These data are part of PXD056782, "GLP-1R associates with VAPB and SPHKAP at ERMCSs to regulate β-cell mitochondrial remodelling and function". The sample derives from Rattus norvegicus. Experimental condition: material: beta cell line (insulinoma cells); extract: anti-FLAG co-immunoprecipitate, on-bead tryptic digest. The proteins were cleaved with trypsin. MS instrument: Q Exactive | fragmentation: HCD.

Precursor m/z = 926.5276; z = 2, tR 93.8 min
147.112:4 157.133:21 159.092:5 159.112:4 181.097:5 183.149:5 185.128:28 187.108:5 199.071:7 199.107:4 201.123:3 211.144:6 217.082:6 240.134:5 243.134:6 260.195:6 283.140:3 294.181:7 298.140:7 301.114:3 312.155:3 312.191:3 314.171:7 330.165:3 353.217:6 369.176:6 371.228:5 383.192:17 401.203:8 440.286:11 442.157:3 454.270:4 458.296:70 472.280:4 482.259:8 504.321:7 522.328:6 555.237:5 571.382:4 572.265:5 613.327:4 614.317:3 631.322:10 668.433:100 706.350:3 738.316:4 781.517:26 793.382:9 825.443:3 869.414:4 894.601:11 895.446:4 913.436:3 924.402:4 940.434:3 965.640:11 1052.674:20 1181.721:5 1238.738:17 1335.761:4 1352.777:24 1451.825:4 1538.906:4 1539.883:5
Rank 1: ALESVNGESAIIPLPTIK
How sure: 0.99
Modifications: none | Formula: C83H142N20O27 | Monoisotopic mass: 1851.0353 Da | Mass error: +2.9 ppm | Intensity explained: 79% | Taxon: Rattus norvegicus | Neutral mass: 1851.041 Da
Peak labels:
147.112	y1
157.133	a2
159.112	int. SV-CO
181.097	int. PT-H2O
183.149	int. IP-CO
185.128	b2
187.108	int. SV
199.071	int. ES-H2O
199.107	int. PT
211.144	int. IP
217.082	int. ES
243.134	int. LE
260.195	y2
294.181	int. LPT-H2O
301.114	int. NGE
312.155	int. LES-H2O
312.191	int. LPT
314.171	b3
330.165	int. LES
383.192	b4-H2O
401.203	b4
440.286	y4-H2O
458.296	y4
482.259	b5-H2O
522.328	int. PLPTI
571.382	y5
614.317	b6
668.433	y6
781.517	y7
894.601	y8
940.434	b10-H2O
965.640	y9
1052.674	y10
1181.721	y11
1238.738	y12
1335.761	y13-NH3
1352.777	y13